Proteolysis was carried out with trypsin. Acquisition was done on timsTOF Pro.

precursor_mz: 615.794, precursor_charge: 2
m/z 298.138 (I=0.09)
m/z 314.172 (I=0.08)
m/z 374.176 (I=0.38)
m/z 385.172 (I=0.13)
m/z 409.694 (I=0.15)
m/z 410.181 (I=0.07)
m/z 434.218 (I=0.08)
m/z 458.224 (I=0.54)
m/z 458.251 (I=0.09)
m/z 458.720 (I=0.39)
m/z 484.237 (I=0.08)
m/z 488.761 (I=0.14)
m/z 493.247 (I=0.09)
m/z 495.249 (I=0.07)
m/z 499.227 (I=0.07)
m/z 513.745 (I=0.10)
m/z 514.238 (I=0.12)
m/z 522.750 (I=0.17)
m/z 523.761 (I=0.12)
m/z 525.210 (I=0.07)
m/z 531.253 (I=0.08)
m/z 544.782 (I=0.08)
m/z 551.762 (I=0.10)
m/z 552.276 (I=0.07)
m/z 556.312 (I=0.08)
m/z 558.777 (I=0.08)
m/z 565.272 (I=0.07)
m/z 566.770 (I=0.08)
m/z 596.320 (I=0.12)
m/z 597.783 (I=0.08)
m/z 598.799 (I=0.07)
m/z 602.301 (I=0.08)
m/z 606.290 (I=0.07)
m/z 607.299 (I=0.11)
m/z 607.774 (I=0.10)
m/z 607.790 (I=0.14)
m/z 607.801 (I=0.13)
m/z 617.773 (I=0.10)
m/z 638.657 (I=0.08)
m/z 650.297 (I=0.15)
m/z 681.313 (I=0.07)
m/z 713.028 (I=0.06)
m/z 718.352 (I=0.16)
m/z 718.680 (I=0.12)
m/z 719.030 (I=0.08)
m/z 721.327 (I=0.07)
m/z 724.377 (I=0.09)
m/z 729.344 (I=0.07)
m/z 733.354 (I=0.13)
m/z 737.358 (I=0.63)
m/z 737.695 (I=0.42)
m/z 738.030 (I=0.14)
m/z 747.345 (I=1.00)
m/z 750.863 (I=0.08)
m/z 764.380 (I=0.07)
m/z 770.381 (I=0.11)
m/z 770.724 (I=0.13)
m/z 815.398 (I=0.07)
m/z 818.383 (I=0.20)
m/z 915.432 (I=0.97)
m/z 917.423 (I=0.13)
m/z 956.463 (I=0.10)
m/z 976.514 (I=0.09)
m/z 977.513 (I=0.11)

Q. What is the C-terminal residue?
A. The residue is arginine (R).

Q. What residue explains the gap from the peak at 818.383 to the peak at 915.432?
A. Here the gap is 97.049, a match for proline (P) with its residue mass of 97.053.

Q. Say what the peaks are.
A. 434.218 [y3 +QMR], 650.297 [y5 +TD], 747.345 [y6 +P], 374.176 [y6++], 818.383 [y7 +A], 409.694 [y7++], 915.432 [y8 +P], 458.224 [y8++], 522.750 [y9++ +E], 484.237 [b5], 729.344 [y6-H2O], 298.138 [b3-H2O], 385.172 [int. SEPA]

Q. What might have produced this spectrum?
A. VSEPAPTDQMR
Confidence: firm, 99%

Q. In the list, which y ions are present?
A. y3, y5, y6, y7, y8 and y9.

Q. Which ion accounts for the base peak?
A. m/z 747.345 is y6: the last 6 residues (PTDQMR), charge 1+.